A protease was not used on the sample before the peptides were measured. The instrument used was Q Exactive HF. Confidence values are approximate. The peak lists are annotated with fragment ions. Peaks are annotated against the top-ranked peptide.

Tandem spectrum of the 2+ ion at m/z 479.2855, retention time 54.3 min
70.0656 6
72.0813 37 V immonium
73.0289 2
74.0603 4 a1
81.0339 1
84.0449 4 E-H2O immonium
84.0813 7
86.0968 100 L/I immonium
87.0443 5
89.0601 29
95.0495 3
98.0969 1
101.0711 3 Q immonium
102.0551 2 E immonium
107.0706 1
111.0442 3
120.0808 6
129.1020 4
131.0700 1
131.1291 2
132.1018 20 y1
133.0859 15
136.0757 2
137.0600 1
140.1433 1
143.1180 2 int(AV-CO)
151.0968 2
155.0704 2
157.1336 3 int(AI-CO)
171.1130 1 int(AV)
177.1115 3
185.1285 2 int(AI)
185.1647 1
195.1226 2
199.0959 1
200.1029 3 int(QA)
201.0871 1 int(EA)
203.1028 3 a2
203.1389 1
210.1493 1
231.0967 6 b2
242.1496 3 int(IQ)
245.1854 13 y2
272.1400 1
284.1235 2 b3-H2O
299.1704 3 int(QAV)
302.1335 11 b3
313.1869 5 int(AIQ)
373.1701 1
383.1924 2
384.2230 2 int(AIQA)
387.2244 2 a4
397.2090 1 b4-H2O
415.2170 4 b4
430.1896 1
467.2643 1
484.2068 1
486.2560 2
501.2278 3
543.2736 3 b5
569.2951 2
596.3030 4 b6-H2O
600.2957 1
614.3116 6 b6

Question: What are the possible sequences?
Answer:
  TEAIQAVLL: 99%

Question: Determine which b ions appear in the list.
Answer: b2, b3, b4, b5 and b6.

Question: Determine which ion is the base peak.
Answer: m/z: 86.0968 | Ion: L/I immonium | Description: the immonium ion of leucine or isoleucine

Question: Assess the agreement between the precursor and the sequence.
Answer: Calculated m/z: 479.2844; error: +2.3 ppm.

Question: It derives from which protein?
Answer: WD repeat-containing protein 72 (WDR72, Q3MJ13), residues 986 to 994.